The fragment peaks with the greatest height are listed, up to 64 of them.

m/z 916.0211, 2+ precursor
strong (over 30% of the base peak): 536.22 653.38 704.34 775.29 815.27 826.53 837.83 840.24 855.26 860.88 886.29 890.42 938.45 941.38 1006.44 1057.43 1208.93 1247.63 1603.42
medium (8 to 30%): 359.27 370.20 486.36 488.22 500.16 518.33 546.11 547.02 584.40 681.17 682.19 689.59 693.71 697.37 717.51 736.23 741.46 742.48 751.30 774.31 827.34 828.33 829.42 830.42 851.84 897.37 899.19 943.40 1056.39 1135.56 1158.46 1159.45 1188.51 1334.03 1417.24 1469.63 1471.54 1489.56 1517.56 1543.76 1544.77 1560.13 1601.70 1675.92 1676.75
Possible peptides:
1. [TMT6plex]-LQLLEDDK[TMT6plex]ENR (very high, 98%)
Monoisotopic mass: 1830.0253 Da
Precursor mass error: +1.3 ppm
Matched intensity: 24%
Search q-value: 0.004
Protein match: Poly [ADP-ribose] polymerase 1 (PARP1, P09874)
Taxon: Homo sapiens
Measured neutral mass: 1830.028 Da
Peaks accounted for:
y5: 890.42
y4: 775.29
b6: 941.38
b5: 826.53
y8: 1247.63
b7: 1056.39
b3: 584.40
b4: 697.37
b5 isotope: 827.34

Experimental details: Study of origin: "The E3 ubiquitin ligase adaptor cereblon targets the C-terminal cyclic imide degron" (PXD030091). Species listed for the study: Homo sapiens and Bos taurus. The sample: strain: HEK293T; material: cells. The proteins underwent trypsin digestion. How were the spectra acquired? On Orbitrap Fusion Lumos, using CID. Fragment m/z values are accurate only to about 0.5.